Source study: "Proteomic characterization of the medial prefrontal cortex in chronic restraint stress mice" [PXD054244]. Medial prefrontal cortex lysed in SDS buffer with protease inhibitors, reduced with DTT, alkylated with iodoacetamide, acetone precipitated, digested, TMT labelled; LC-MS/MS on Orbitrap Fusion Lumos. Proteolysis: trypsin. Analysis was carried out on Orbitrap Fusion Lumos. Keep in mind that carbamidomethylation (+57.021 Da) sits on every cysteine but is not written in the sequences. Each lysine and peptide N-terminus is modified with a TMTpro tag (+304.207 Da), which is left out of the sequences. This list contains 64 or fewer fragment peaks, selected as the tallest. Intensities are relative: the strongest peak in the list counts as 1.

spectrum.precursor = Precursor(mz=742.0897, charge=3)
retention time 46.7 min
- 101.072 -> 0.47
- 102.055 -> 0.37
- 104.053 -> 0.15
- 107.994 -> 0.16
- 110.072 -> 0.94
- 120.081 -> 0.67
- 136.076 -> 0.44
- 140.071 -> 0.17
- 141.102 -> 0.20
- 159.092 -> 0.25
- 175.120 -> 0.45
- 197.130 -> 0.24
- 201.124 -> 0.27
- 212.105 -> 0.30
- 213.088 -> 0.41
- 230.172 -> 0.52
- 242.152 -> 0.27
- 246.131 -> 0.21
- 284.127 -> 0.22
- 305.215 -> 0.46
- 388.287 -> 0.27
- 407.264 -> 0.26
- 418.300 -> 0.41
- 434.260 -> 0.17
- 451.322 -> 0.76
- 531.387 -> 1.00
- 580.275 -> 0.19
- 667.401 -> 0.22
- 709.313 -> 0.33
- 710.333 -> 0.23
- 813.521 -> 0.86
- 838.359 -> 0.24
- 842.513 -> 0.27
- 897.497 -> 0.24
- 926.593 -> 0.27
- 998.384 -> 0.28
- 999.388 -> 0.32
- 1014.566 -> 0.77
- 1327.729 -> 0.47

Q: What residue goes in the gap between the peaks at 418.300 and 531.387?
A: A gap of 113.087 fits leucine or isoleucine (L/I), residue mass 113.084.

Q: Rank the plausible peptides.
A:
- LIPNAIQICTESEK (confidence 99%)

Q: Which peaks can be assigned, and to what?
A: imm Q = 101.072; imm E = 102.055; whole tag = 305.215; b1 = 418.300; y1 = 451.322; b2 = 531.387; y3 = 667.401; b5 = 813.521; y5 = 897.497; b6 = 926.593

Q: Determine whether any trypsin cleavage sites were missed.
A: Zero missed sites.

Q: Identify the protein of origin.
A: Protein Aster-A (Gramd1a, Q8VEF1), residues 164 to 177.